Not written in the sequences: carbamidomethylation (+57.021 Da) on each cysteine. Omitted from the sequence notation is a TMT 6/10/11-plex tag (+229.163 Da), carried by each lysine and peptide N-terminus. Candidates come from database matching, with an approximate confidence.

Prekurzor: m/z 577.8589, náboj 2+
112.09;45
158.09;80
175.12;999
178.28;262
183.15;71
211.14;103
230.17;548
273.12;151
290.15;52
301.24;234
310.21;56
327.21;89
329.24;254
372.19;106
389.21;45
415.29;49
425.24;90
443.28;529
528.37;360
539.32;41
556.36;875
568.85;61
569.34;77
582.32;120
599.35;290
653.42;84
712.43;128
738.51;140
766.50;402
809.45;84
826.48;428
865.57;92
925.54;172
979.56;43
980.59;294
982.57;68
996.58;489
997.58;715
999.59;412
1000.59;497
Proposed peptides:
1) VNLPIVDR (almost certain, 99%)
PTMs: only the fixed ones
Calculated mass: 1153.7022 Da
Error: +0.9 ppm
Bond coverage: 7 of 7
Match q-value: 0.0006
Source protein: Prothrombin (F2, A0A8C0SEK6)
Protein positions: 540-547
Measured neutral mass: 1153.703 Da
Cleavage: one end was not made by the enzyme
Residues whose order the peaks leave open: none
Ion assignments: 175.12 y1+ +R, 290.15 y2+ +D, 389.21 y3+ +V, 599.35 y5+ +PI, 712.43 y6+ +L, 826.48 y7+ +N, 329.24 b1+ +V, 443.28 b2+ +N, 556.36 b3+ +L, 653.42 b4+ +P, 766.50 b5+ +I, 865.57 b6+ +V, 980.59 b7+ +D, 158.09 y1-NH3+, 273.12 y2-NH3+, 372.19 y3-NH3+, 582.32 y5-NH3+, 809.45 y7-NH3+, 301.24 a1+, 415.29 a2+, 528.37 a3+, 738.51 a5+, 568.85 precursor-H2O++, 569.34 precursor-NH3++, 183.15 LP-CO internal, 211.14 LP internal, 310.21 PIV internal, 425.24 PIVD internal, 112.09 imm R-NH3, 230.17 tag ion

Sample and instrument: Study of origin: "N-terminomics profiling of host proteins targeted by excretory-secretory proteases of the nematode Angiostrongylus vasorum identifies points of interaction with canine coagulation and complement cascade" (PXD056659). Species listed for the study: Canis lupus familiaris and Angiostrongylus vasorum. Sample details: material: serum; health: healthy; tmt channels: Angiostrongylus vasorum ESP-treated and PBS control, 5 dogs each; extract: post-polymer N-terminal peptides (TAILS). enzyme=trypsin. MS/MS on Orbitrap Fusion Lumos, fragmentation by HCD.